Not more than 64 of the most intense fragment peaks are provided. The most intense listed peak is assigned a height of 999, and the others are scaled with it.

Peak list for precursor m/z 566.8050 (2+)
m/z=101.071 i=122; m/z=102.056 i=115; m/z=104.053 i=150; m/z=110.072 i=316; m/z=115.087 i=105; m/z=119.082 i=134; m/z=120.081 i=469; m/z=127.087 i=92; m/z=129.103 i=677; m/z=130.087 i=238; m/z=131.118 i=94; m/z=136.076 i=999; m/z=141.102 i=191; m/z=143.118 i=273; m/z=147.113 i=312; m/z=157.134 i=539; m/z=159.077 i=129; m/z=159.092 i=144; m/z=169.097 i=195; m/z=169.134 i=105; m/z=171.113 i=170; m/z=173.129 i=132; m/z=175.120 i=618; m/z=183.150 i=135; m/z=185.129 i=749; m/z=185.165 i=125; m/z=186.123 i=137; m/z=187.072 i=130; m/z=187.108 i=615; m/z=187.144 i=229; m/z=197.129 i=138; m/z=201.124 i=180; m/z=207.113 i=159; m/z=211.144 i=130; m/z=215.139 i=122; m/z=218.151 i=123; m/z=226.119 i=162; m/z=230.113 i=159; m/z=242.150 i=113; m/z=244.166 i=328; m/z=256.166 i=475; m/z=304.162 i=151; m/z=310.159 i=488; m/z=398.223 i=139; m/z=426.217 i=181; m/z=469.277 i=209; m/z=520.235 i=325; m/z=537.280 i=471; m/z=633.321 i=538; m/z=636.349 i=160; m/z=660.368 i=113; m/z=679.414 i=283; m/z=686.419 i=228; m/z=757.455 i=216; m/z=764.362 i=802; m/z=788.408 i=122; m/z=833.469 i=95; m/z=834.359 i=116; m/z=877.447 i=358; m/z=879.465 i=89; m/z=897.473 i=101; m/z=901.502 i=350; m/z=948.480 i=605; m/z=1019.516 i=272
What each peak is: 175.120 (y1), 304.162 (y2), 520.235 (y4), 633.321 (y5), 764.362 (y6), 877.447 (y7), 948.480 (y8), 1019.516 (y9), 185.129 (b2), 256.166 (b3), 157.134 (a2), 102.056 (E immonium), 104.053 (M immonium)
Top candidate: LAALMLSEER - almost certain
Chemical formula: C48H85N13O16S
Theoretical neutral mass: 1131.5958 Da
Error: -0.3 ppm
Share of listed intensity explained: 34%
Bond coverage: 8 of 9
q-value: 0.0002
Protein match: Calpain, putative (Tb11.47.0036, Q387E0)
Residues: 705-714

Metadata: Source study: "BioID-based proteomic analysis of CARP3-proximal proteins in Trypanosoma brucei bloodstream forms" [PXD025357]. The sample analysed here came from Trypanosoma brucei. Proteins were cut into peptides with trypsin. The peptides were measured on Q Exactive. Note that fragments of known charge are reported as if singly charged.